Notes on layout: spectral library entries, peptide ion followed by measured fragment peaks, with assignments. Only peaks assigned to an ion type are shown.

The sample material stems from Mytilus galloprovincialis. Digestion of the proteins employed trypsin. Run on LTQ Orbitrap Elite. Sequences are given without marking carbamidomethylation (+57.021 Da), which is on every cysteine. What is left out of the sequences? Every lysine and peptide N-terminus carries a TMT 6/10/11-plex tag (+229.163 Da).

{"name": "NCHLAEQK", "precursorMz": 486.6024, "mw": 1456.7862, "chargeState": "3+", "msms": [[110.071, 100, "imm(H)"], [230.170, 77, "whole tag"], [316.217, 5, "a1"], [344.212, 32, "b1"], [376.275, 42, "y1"], [476.248, 41, "a2"], [504.242, 84, "b2"], [504.333, 45, "y2"], [613.307, 45, "a3"], [615.364, 5, "y3-H2O"], [633.376, 54, "y3"], [641.301, 66, "b3"], [704.413, 87, "y4"]]}
Match probability: 99%

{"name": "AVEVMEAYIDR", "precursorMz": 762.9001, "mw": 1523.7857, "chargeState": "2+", "msms": [[136.076, 37, "imm(Y)"], [158.093, 18, "y1-NH3"], [175.119, 63, "y1"], [230.170, 100, "whole tag"], [273.120, 18, "y2-NH3"], [273.212, 29, "a1"], [301.208, 52, "b1"], [386.202, 24, "y3-NH3"], [400.274, 24, "b2"], [529.318, 53, "b3"], [628.388, 81, "b4"], [637.330, 27, "y5"], [759.426, 52, "b5"], [860.473, 22, "a6"], [888.470, 70, "b6"], [959.507, 86, "b7"], [996.482, 57, "y8"], [1224.592, 59, "y10"]]}
Match probability: 99%

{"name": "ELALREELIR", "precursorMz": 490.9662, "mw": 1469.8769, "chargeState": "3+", "msms": [[102.055, 16, "imm(E)"], [112.087, 15, "imm(R-NH3)"], [158.092, 16, "y1-NH3"], [175.119, 100, "y1"], [230.170, 34, "whole tag"], [259.093, 6, "int. EE"], [271.176, 14, "y2-NH3"], [288.204, 11, "y2"], [331.218, 9, "a1"], [359.212, 49, "b1"], [401.287, 22, "y3"], [444.301, 13, "a2"], [472.296, 71, "b2"], [515.338, 10, "a3"], [530.330, 35, "y4"], [543.334, 98, "b3"], [628.425, 6, "a4"], [641.362, 23, "y5-H2O"], [656.418, 20, "b4"], [659.371, 81, "y5"], [795.489, 9, "b5-NH3"], [798.445, 55, "y6-NH3"], [911.530, 26, "y7-NH3"], [982.567, 62, "y8-NH3"], [1070.604, 14, "b7"], [1095.643, 32, "y9-NH3"]]}
Match probability: 99%

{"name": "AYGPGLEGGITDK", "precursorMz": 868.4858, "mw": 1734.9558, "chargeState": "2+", "msms": [[136.076, 4, "imm(Y)"], [155.081, 4, "int. GP"], [212.103, 4, "int. GPG"], [230.170, 100, "whole tag"], [273.212, 33, "a1"], [301.207, 44, "b1"], [376.275, 50, "y1"], [436.275, 18, "a2"], [464.270, 36, "b2"], [491.302, 11, "y2"], [511.250, 3, "int. PGLEGG"], [521.291, 28, "b3"], [592.349, 25, "y3"], [618.342, 3, "b4"], [647.368, 3, "a5"], [675.363, 20, "b5"], [705.430, 4, "y4"], [760.455, 20, "a6"], [762.456, 11, "y5"], [788.449, 16, "b6"], [819.475, 35, "y6"], [889.497, 4, "a7"], [917.489, 22, "b7"], [930.503, 6, "y7-H2O"], [948.515, 23, "y7"], [974.504, 6, "b8"], [1003.533, 4, "a9"], [1031.533, 16, "b9"], [1061.589, 4, "y8"], [1118.627, 11, "y9"], [1144.608, 10, "b10"], [1215.680, 28, "y10"], [1245.655, 4, "b11"], [1272.694, 31, "y11"], [1360.693, 24, "b12"], [1435.761, 27, "y12"]]}
Match probability: 99%